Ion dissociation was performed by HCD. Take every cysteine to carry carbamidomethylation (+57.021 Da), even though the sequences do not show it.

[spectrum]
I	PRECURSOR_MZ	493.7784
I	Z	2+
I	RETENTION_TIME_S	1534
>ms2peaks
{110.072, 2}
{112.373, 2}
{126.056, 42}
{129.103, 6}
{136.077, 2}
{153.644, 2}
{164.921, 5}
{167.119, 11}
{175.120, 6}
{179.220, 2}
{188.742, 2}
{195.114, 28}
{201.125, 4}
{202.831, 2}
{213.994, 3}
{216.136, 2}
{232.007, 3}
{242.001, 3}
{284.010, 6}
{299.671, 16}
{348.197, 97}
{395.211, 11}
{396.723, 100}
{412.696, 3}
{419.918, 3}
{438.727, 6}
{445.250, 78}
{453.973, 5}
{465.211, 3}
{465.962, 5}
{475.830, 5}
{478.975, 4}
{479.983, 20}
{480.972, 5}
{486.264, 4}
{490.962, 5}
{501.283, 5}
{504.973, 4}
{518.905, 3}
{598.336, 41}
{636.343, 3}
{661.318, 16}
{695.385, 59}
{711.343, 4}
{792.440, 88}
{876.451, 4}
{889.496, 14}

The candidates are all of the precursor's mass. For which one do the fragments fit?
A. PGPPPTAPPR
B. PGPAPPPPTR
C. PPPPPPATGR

Select C (PPPPPPATGR).

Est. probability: 99%
Annotated peaks:
m/z 396.723: y8++
m/z 348.197: y7++
m/z 792.440: y8+
m/z 445.250: y9++
m/z 695.385: y7+
m/z 598.336: y6+
m/z 195.114: b2+
m/z 299.671: y6++
m/z 889.496: y9+
m/z 167.119: a2+
m/z 175.120: y1+
m/z 501.283: y5+